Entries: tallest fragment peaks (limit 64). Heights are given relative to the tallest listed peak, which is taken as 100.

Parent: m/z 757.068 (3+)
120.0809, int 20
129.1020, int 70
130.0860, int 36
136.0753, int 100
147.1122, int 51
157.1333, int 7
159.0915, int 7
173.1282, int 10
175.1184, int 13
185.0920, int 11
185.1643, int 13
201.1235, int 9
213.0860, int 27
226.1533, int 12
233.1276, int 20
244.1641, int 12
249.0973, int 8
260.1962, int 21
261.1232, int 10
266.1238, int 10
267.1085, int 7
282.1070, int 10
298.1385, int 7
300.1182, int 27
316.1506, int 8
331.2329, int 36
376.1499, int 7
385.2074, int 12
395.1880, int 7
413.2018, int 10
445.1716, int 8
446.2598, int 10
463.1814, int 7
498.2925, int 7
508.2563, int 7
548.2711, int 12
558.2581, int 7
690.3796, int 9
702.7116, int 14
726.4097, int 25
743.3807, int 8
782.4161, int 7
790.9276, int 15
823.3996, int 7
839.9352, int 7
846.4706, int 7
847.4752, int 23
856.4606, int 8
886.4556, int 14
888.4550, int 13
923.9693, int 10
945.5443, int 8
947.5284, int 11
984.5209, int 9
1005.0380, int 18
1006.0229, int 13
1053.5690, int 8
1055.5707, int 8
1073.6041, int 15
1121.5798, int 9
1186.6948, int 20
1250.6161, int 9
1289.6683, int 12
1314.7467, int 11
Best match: YPDSILEHQIQVRPFN(deam)ALK (very strong)
Modifications: deamidation on N16
Theoretical neutral mass: 2268.1903 Da
Matched intensity: 75%
Cleavages seen: 16 of 18
Protein match: DNA replication licensing factor MCM4 (Mcm4, P49717)
Position in protein: 248-266
Organism: Mus musculus
Peak labels: 136.0753 Imm-Y | 129.1020 y1-H2O | 147.1122 y1 | 331.2329 y3 | 130.0860 y1-NH3 | 300.1182 int. PDS | 213.0860 int. PD | 726.4097 y12++ | 847.4752 y14++ | 260.1962 y2 | 120.0809 Imm-F | 1186.6948 y10 | 233.1276 a2 | 1005.0380 y17++ | 790.9276 y13++ | 1073.6041 y9 | 702.7116 y18+++ | 1314.7467 y11 | 185.0920 int. PD-CO | 947.5284 y16++ | 173.1282 int. SI-CO | 282.1070 int. PDS-H2O | 266.1238 int. HQ | 446.2598 y4 | 261.1232 b2 | 413.2018 int. PDSI | 201.1235 int. SI | 690.3796 y6 | 1053.5690 y18++ | 316.1506 int. DSI | 445.1716 b4-H2O | 249.0973 int. EH-H2O | 945.5443 y8 | 267.1085 int. EH | 782.4161 y13-NH3++ | 376.1499 b3 | 298.1385 int. DSI-H2O | 558.2581 b5-H2O | 463.1814 b4

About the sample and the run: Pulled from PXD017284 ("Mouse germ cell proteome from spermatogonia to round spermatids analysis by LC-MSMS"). Sample species: Mus musculus. Sample conditions: material: male germ cells; fraction: fraction 4. For digestion, trypsin was used. The peptide ions were fragmented by HCD; the mass spectrometer was Q Exactive HF.